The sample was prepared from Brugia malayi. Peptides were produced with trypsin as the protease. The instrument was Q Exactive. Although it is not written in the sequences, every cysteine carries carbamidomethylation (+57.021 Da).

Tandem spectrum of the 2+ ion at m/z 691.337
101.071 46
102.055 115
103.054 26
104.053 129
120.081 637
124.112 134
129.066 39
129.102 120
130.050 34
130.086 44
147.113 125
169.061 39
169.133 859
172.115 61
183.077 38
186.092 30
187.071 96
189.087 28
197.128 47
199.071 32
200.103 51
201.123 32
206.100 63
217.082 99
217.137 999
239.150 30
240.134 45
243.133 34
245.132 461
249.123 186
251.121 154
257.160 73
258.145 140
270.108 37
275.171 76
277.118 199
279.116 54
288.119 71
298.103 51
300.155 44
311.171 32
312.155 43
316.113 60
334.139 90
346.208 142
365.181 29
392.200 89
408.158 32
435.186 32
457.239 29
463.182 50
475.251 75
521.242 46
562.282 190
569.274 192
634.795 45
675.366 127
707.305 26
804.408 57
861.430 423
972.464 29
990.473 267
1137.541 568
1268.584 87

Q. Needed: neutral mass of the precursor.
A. The neutral mass is 1380.659 Da, from (m/z − 1.00728) × 2.

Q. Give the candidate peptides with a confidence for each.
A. {"IMFEGELSEAQK": "very strong, 99%"}

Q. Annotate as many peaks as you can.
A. a2 = 217.137, Imm-F = 120.081, y10 = 1137.541, b2 = 245.132, y8 = 861.430, y9 = 990.473, int. FE = 277.118, y10^2+ = 569.274, y5 = 562.282, int. FE-CO = 249.123, int. MF-CO = 251.121, y3 = 346.208, y2-NH3 = 258.145, Imm-M = 104.053, y6 = 675.366, y1 = 147.113, y1-H2O = 129.102, Imm-E = 102.055, int. SE = 217.082, int. EG = 187.071, int. FEG = 334.139, b3 = 392.200, y11 = 1268.584, y2 = 275.171, y4 = 475.251, y2-H2O = 257.160, int. SEA = 288.119, int. EGE = 316.113, y7 = 804.408, int. MF = 279.116, int. AQ = 200.103, int. EGE-H2O = 298.103, int. FEGE = 463.182, Imm-Q = 101.071, b4 = 521.242, y11^2+ = 634.795, int. GEL = 300.155, y1-NH3 = 130.086, int. EG-H2O = 169.061, int. SEA-H2O = 270.108, int. EL = 243.133, int. MFE = 408.158, int. SE-H2O = 199.071, int. LS = 201.123, y9-H2O = 972.464, y4-H2O = 457.239, int. SE-CO = 189.087, b6 = 707.305

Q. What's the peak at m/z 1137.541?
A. Peak m/z 1137.541 -> y10: the last 10 residues (FEGELSEAQK), charge 1+.

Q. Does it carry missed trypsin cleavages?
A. It has none.

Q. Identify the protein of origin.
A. Bm3908 (Bm3908, A0A0H5SA23), residues 117 to 128 (not unique: other genes encoding it, 1).

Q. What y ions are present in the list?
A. y1, y2, y3, y4, y5, y6, y7, y8, y9, y10 and y11.